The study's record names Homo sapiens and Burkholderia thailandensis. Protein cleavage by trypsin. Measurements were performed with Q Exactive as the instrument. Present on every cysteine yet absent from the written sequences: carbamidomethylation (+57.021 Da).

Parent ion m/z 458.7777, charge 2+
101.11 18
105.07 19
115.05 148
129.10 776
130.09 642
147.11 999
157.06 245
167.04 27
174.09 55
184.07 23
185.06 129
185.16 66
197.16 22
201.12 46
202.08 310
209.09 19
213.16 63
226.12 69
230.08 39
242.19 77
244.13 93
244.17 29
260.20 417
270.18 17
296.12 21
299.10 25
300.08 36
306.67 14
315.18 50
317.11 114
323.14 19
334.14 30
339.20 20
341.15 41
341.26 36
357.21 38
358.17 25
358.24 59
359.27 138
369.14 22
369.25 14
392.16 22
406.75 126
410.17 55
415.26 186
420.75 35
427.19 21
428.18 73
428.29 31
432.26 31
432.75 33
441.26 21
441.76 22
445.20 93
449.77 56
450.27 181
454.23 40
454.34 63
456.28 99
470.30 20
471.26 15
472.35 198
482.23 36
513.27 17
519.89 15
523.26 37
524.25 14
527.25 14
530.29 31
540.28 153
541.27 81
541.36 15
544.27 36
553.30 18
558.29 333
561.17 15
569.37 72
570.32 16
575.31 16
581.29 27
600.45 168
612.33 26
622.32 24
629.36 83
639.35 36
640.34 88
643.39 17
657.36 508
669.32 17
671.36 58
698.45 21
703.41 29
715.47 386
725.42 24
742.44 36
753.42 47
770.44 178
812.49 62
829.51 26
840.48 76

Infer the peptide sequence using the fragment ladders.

The precursor ion (m/z 458.7777, charge 2+) has a neutral mass of 915.541 Da.

The y ions, taken from the C-terminus, build up from water plus a proton (19.018):
y1 147.11: +128.09 = K
y2 260.20: +113.09 = L/I
y3 359.27: +99.07 = V
y4 472.35: +113.08 = L/I
y5 600.45: +128.10 = K
y6 715.47: +115.02 = D
y7 829.51: +114.04 = N
Delta mass, final y ion to intact peptide (MH+): 87.04 = S

b ladder (N-terminus first), start = proton (1.007):
b2 202.08: +201.07 = perhaps N + S (order unknown)
b3 317.11: +115.03 = D
b4 445.20: +128.09 = K
b5 558.29: +113.09 = L/I
b6 657.36: +99.07 = V
b7 770.44: +113.08 = L/I
Step from the last b ion to MH+ less water: 128.10 = K

For the matched peptide, SNDKLVIK, the calculated mass is 915.539 Da. Telling L from I takes more than these masses.

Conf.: 0.99
Peaks accounted for: imm. K at 101.11 | y1-H2O at 129.10 | y1-NH3 at 130.09 | y1 at 147.11 | a2 at 174.09 | b2-H2O at 184.07 | b2-NH3 at 185.06 | internal-LV-CO at 185.16 | b2 at 202.08 | internal-LV at 213.16 | internal-ND at 230.08 | y2-H2O at 242.19 | internal-DK at 244.13 | y2 at 260.20 | b3-H2O at 299.10 | b3-NH3 at 300.08 | b3 at 317.11 | y3-H2O at 341.26 | internal-DKL at 357.21 | internal-NDK at 358.17 | y6++ at 358.24 | y3 at 359.27 | y7-NH3++ at 406.75 | y7++ at 415.26 | b4-H2O at 427.19 | b4-NH3 at 428.18 | b4 at 445.20 | parent-H2O++ at 449.77 | parent-NH3++ at 450.27 | y4-H2O at 454.34 | internal-DKLV at 456.28 | internal-NDKL at 471.26 | y4 at 472.35 | a5 at 530.29 | b5-H2O at 540.28 | b5 at 558.29 | y5 at 600.45 | a6 at 629.36 | b6-H2O at 639.35 | b6-NH3 at 640.34 | b6 at 657.36 | y6-NH3 at 698.45 | y6 at 715.47 | a7 at 742.44 | b7-NH3 at 753.42 | b7 at 770.44 | y7-NH3 at 812.49 | y7 at 829.51